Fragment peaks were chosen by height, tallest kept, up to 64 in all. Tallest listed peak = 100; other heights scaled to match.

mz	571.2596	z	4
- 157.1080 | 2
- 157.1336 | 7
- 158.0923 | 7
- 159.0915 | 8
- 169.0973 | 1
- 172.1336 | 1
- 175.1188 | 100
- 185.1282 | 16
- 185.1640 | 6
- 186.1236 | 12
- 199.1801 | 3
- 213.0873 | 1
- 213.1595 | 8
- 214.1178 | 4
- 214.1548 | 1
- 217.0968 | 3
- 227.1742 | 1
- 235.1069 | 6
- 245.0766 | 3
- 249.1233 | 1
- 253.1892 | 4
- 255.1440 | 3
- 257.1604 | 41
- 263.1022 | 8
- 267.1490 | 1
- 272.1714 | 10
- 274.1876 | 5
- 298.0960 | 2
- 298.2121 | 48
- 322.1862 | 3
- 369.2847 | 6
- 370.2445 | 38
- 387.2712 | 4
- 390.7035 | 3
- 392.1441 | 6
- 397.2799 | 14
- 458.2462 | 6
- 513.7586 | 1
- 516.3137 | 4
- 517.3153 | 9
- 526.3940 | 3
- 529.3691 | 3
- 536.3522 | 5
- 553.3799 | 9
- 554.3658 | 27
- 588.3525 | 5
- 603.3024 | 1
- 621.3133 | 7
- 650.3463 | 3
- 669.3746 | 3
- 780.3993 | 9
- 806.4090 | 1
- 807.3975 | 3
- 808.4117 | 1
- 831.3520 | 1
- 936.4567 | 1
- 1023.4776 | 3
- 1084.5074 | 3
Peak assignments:
ion	m/z
y1	175.1188
y2	272.1714
y3	458.2462
y4	621.3133
b2	185.1282
b3	322.1862
b9	1084.5074
b14++	831.3520
y1-H2O	157.1080
y1-NH3	158.0923
y2-NH3	255.1440
y4-H2O	603.3024
a2	157.1336
internal DFE	392.1441
imm W	159.0915
Putative peptide: AIHC[Carbamidomethyl]PRPHDFEN[Deamidated]GEYWPR - low
Neutral mass: 2281.009 Da

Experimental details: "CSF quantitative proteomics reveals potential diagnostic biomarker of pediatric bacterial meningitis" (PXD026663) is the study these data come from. This one is from Homo sapiens. CSF 50 ul, RapigestSF denaturation, DTT reduction, IAM alkylation, overnight trypsin digestion, desalting; nanoLC (EASY-nLC 1000) Q Exactive Plus, 120 min gradient, DDA HCD. Sample details: material: cerebrospinal fluid. The peptides come from proteins digested with trypsin. Charge deconvolution was applied to those fragments whose charge was readable.